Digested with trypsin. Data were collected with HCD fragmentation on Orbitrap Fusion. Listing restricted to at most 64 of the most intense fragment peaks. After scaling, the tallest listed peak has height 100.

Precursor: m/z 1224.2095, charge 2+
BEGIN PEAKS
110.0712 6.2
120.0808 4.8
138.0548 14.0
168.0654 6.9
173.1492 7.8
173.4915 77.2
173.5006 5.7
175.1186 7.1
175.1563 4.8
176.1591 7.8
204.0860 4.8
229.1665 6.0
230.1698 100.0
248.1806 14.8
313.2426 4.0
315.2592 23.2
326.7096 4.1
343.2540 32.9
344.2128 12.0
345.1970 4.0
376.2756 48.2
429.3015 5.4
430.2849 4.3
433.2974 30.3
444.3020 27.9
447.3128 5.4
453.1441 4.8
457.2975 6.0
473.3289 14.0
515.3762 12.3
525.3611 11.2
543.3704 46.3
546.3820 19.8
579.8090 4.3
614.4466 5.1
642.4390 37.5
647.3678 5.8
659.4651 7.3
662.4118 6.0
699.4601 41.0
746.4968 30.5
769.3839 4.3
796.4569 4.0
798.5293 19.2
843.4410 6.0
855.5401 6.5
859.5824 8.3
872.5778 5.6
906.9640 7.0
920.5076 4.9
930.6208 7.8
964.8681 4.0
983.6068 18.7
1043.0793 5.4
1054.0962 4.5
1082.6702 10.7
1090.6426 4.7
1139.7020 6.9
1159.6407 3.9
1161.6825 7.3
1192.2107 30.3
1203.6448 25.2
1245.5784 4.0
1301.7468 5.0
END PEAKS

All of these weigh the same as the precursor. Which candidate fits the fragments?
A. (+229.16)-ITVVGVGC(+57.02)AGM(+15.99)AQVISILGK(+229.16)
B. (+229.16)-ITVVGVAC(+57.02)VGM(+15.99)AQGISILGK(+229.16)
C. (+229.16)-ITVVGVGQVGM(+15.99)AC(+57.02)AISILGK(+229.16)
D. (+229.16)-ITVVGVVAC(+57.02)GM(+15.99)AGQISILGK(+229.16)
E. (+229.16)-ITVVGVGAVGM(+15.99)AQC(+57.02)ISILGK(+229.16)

Candidate C.

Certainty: secure
Assignments: 376.2756 y1, 433.2974 y2, 546.3820 y3, 659.4651 y4, 746.4968 y5, 859.5824 y6, 930.6208 y7, 1090.6426 y8, 1161.6825 y9, 343.2540 b1, 444.3020 b2, 543.3704 b3, 642.4390 b4, 699.4601 b5, 798.5293 b6, 983.6068 b8, 1082.6702 b9, 1139.7020 b10, 1301.7468 y11-CH4SO, 525.3611 b3-H2O, 315.2592 a1, 515.3762 a3, 614.4466 a4, 1192.2107 precursor-CH4SO++, 230.1698 tag ion